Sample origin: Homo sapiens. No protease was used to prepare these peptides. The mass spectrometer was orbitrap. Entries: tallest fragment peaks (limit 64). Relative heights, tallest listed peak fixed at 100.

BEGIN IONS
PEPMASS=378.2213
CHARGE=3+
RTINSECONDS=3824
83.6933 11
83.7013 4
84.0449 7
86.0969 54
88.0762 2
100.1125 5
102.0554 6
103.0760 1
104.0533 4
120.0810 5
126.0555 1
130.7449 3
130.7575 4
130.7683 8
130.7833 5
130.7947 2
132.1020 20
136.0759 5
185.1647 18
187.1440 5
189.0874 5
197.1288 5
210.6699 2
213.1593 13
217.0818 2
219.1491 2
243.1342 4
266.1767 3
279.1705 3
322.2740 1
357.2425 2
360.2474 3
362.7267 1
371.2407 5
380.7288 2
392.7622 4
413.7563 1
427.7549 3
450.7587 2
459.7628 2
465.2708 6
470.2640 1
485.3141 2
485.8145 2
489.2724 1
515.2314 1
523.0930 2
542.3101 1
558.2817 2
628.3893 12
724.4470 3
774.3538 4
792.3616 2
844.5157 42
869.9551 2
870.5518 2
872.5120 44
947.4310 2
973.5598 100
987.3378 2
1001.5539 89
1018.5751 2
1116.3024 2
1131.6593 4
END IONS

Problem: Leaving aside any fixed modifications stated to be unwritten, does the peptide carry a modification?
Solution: The answer is no.

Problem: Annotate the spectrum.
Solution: 132.10 y1 +L, 459.76 y7 2+, 371.24 b3 +TIR, 628.39 b5 +TR, 872.51 b7 +LM, 1001.55 b8 +E, 243.13 y2-H2O, 450.76 y7-H2O 2+, 197.13 b2-H2O, 724.45 b6-NH3, 362.73 b6-NH3 2+, 427.75 b7-H2O 2+, 187.14 a2, 844.52 a7, 973.56 a8, 84.04 E-H2O immonium, 86.10 L/I immonium, 102.06 E immonium, 104.05 M immonium

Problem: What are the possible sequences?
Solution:
1. TIRTRLMEL (0.98)

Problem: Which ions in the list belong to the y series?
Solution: y1 and y7.

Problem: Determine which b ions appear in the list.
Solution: b3, b5, b7 and b8.

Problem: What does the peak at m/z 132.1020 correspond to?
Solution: m/z 132.1020 = y1; the last residue (L), charge 1+.

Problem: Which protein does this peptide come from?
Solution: Spectrin alpha chain, non-erythrocytic 1 (SPTAN1, Q13813), residues 119 to 127.